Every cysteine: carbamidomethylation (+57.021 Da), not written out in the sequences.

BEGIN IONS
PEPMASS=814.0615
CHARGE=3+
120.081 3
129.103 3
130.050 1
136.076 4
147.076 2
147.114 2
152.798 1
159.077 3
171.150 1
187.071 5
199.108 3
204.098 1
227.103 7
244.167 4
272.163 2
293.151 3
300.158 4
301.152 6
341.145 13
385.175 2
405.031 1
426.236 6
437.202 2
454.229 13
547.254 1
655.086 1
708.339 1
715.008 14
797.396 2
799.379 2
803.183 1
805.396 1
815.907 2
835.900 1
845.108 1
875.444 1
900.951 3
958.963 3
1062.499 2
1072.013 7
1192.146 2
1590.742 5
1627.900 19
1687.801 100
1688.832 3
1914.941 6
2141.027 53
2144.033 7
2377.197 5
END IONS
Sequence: DAIPENLPPLTADFAEDKD(-18.01)VCK (confidence 0.15) / DAIPENLPPLTADFAED(-18.01)KDVCK (confidence 0.15) / DAIPENLPPLTADFAE(-18.01)DKDVCK (confidence 0.10)
Localization is not certain.
Neutral mass: 2439.163 Da
Ion assignments, taking the likeliest candidate:
  120.081 imm(F)
  129.103 y1-H2O
  147.114 y1
  159.077 a2
  187.071 b2
  199.108 int. PE-CO
  227.103 int. PE
  272.163 a3
  300.158 b3
  341.145 int. PEN
  454.229 int. IPEN
  547.254 y9++
  835.900 y15-NH3++
  900.951 y16++
  1062.499 y19-NH3++
  1590.742 y14
  1687.801 y15
  1914.941 y17
  2141.027 y19

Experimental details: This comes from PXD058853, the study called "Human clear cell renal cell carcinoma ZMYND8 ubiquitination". Sampled organism(s): Homo sapiens. Sample conditions: strain: HEK293T; material: cell lysate immunoprecipitate; genotype: overexpression of tagged ZMYND8, ubiquitin and SPOP. The protease used was trypsin. Mass spectrometer used: LTQ Orbitrap Elite. Fragment peaks have been charge-reduced to 1+ wherever their charge could be determined.